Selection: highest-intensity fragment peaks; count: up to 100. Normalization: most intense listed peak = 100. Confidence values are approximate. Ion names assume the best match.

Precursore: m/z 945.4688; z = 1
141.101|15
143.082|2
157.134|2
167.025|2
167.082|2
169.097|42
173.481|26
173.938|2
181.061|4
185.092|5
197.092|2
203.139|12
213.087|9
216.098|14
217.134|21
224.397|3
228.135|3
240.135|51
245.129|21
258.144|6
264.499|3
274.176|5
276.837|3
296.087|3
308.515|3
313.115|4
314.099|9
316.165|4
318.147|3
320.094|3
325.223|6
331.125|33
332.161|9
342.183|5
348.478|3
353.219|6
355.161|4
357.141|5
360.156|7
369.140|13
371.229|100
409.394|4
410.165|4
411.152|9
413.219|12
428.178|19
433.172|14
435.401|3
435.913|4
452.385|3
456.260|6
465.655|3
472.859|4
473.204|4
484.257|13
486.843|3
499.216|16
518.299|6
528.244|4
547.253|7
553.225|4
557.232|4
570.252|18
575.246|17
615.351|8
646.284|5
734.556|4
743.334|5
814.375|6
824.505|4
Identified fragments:
203.139,y2 +AI
274.176,y3 +A
371.229,y4 +P
518.299,y5 +F
615.351,y6 +P
216.098,b2 +SQ
331.125,b3 +D
428.178,b4 +P
575.246,b5 +F
743.334,b7 +PA
814.375,b8 +A
353.219,y4-H2O
410.165,b4-H2O
411.152,b4-NH3
557.232,b5-H2O
547.253,a5
240.135,int. PAA
316.165,int. FPA
342.183,int. PFP
360.156,int. DPF
413.219,int. PFPA
484.257,int. PFPAA
Possible identities: {"SQDPFPAAI": "high, 99%"}
Monoisotopic mass: 944.4603 Da; Error: +1.2 ppm; Matched intensity: 50%; Bond coverage: 7 of 8; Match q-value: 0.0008; Protein match: Lymphokine-activated killer T-cell-originated protein kinase (PBK, Q96KB5); Measured neutral mass: 944.462 Da; Residues whose order the peaks leave open: S1-Q2

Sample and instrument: Sample origin: Homo sapiens. The study characterises the HLA class I immunopeptidome of an Ewing sarcoma cell line expressing HLA-A*02:01 to find presented epitopes of the tumour-associated antigen LOXHD1. Cells were analysed before and after interferon gamma exposure, and the eluted peptides were fractionated into pools before LC-MS. Recorded for this sample: run type: fraction series; strain: SK-N-MC expressing HLA-A*02:01; material: cells; health: Ewing sarcoma; treatment: untreated; extract: HLA class I peptides (bb7.2 immunoprecipitation); fraction: 1. The peptides were analyzed without enzymatic digestion. The instrument used was Orbitrap Fusion.